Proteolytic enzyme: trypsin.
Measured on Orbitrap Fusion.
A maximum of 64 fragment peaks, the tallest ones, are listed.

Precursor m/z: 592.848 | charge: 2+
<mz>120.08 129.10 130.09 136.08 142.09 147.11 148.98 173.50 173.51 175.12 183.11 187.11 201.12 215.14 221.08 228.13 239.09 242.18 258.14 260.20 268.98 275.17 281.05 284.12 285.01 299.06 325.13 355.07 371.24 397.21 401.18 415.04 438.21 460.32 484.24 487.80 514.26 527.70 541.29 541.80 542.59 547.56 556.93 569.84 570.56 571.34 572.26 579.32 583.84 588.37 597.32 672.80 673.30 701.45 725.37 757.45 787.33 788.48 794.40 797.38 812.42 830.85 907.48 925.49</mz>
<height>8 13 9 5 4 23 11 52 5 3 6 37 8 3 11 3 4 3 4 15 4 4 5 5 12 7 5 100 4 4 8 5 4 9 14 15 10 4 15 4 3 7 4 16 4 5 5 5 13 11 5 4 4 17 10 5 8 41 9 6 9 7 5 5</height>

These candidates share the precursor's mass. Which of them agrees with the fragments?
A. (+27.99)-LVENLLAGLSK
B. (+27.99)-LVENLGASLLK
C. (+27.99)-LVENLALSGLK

Best fit: B
Compare the matched b and y ions: 6 for A, 11 for B and 8 for C.

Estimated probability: 90%
Peak assignments:
m/z 147.11: y1
m/z 260.20: y2
m/z 460.32: y4
m/z 588.37: y6
m/z 701.45: y7
m/z 142.09: b1
m/z 484.24: b4
m/z 597.32: b5
m/z 725.37: b7
m/z 812.42: b8
m/z 925.49: b9
m/z 129.10: y1-18
m/z 130.09: y1-17
m/z 242.18: y2-18
m/z 571.34: y6-17
m/z 579.32: b5-18
m/z 794.40: b8-18
m/z 907.48: b9-18
m/z 583.84: p-18^2